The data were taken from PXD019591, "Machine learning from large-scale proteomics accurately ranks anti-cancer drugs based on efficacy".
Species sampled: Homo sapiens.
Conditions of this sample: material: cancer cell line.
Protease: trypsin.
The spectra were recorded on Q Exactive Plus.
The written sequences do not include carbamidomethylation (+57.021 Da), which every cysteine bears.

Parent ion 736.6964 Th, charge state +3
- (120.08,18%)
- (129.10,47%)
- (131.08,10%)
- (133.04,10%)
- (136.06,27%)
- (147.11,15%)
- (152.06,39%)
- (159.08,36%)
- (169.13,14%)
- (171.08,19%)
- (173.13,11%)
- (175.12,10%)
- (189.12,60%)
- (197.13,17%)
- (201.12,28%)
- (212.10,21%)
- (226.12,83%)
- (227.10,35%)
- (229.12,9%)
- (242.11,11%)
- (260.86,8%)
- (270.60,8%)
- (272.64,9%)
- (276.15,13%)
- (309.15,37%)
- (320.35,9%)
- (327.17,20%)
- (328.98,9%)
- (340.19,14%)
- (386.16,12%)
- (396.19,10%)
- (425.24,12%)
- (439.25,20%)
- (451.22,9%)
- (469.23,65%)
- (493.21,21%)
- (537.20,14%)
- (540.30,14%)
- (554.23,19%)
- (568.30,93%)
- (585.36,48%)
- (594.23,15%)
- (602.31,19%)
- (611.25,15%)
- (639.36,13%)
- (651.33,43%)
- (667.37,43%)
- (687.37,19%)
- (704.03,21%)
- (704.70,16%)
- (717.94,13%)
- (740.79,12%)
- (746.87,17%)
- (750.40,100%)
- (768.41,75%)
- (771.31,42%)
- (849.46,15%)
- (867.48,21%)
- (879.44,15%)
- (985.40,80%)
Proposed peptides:
- VPEIEVTVEGPNNNNPQTSAV, 90%
Modifications: none
Elemental formula: C93H150N26O36
Precursor mass error: -1.5 ppm
Protein match: General transcription factor II-I (GTF2I, P78347)
Location: 681-701
Specificity: one end was not made by the enzyme
Residues whose order the peaks leave open: V1-P2, E3-I4, E9-N15, P16-T18, A20-V21
Fragment assignments:
- 189.12: y2
- 276.15: y3
- 602.31: y6
- 197.13: b2
- 439.25: b4
- 568.30: b5
- 667.37: b6
- 768.41: b7
- 867.48: b8
- 750.40: b7-H2O
- 849.46: b8-H2O
- 169.13: a2
- 309.15: int PQT-H2O
- 327.17: int PQT
- 340.19: int PEI
- 469.23: int PEIE
- 554.23: int PNNNN